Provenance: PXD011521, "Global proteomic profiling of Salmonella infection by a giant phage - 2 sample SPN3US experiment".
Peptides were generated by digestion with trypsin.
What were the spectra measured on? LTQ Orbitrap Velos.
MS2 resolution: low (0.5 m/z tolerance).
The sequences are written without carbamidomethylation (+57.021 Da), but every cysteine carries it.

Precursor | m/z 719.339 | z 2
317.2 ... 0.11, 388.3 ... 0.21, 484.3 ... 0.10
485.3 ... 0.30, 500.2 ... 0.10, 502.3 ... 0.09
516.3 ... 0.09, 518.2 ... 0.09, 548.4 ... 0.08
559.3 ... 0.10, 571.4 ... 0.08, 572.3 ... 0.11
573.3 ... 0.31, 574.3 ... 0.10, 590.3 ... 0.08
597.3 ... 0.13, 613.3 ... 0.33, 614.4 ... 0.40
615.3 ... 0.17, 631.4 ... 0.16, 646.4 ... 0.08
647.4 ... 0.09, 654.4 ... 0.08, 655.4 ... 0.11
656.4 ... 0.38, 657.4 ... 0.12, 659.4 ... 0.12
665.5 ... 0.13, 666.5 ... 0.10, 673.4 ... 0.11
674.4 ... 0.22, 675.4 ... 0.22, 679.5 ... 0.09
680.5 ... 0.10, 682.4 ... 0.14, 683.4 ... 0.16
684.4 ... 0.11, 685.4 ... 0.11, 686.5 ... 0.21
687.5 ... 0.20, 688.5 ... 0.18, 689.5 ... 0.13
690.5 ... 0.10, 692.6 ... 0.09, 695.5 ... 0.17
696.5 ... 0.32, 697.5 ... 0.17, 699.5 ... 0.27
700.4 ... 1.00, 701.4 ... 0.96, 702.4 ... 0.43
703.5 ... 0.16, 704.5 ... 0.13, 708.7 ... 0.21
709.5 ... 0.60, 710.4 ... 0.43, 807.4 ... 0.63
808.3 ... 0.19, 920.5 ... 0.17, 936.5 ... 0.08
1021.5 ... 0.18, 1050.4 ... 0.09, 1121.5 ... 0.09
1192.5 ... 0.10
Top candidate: AGGGSATLSM(diox)GQAAAR (90%)
Formula: C55H96N20O23S
Calculated monoisotopic mass: 1436.6678 Da
Intensity explained: 12%
Observed mass: 1436.663 Da
Order not fixed by the main ion series: A1-G2, G3-T7, L8-M10, A15-R16
Ion assignments: 317.2 y3 +AAR; 388.3 y4 +A; 516.3 y5 +Q; 573.3 y6 +G; 936.5 y9 +LSM(diox); 655.4 y14++; 502.3 b7; 1050.4 b12; 1121.5 b13 +A; 1192.5 b14 +A; 484.3 b7-H2O; 597.3 b8-H2O; 574.3 y6 isotope